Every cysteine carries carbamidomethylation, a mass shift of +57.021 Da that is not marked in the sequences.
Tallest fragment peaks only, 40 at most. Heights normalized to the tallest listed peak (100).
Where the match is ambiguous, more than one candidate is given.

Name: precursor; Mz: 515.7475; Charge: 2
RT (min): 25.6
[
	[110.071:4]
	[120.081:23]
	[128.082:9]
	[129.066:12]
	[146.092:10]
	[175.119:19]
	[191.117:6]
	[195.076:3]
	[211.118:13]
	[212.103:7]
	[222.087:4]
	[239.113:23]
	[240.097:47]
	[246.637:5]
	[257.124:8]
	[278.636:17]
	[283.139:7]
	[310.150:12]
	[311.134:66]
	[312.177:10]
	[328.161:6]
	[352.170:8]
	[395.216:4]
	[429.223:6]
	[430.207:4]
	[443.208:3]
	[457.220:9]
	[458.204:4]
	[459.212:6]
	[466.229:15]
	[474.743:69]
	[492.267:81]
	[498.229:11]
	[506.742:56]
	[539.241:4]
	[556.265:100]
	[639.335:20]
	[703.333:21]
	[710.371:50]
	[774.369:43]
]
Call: QQAFPM(+15.99)HR (prob. 0.99)
Mods: oxidation on M6 | Molecular formula: C44H67N15O12S | Explained intensity: 79% | Species: Homo sapiens | Neutral mass: 1029.480 Da | Order taken from the database: none
Peak annotations:
  175.12 y1
  312.18 y2
  459.21 y3
  556.27 y4
  278.64 y4²⁺
  703.33 y5
  352.17 y5²⁺
  774.37 y6
  257.12 b2
  328.16 b3
  395.22 y3-CH4SO
  492.27 y4-CH4SO
  539.24 y4-NH3
  246.64 y4-CH4SO²⁺
  639.34 y5-CH4SO
  710.37 y6-CH4SO
  443.21 y7-NH3²⁺
  239.11 b2-H2O
  240.10 b2-NH3
  310.15 b3-H2O
  311.13 b3-NH3
  457.22 b4-H2O
  458.20 b4-NH3
  506.74 parent-H2O²⁺
  110.07 H immonium
  120.08 F immonium

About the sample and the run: The biological material was derived from Homo sapiens. Which fragmentation method? HCD.